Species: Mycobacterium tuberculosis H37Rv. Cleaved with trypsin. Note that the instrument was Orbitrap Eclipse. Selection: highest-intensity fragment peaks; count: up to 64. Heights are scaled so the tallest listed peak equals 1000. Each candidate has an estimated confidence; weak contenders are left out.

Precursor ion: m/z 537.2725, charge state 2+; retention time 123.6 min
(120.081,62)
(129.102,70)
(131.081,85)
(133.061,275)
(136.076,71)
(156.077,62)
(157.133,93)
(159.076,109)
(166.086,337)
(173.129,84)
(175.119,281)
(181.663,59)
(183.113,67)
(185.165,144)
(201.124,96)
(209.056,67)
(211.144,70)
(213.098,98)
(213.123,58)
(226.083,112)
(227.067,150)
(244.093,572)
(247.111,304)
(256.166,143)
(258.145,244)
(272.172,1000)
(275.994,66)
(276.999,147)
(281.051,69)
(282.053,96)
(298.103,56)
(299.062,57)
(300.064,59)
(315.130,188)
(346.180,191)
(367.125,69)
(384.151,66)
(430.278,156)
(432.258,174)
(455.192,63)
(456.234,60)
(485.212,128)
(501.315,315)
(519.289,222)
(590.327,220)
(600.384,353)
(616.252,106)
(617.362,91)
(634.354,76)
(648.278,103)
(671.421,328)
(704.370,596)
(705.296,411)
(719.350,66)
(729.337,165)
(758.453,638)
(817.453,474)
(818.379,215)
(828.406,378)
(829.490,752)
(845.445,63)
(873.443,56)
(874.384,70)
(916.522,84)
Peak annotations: 156.077 [y1 +H] | 213.098 [y2 +G] | 485.212 [y5 +GSQ] | 648.278 [y6 +Y] | 705.296 [y7 +G] | 818.379 [y8 +I] | 256.166 [b3 +VGV] | 129.102 [a2] | 136.076 [Imm-Y]
Call: VGVIGYGSQGH
Probability: 90%
Error: +0.3 ppm
Share of listed intensity explained: 11%
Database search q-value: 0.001
Protein's organism: Mycobacterium tuberculosis
Specificity: one end was not made by the enzyme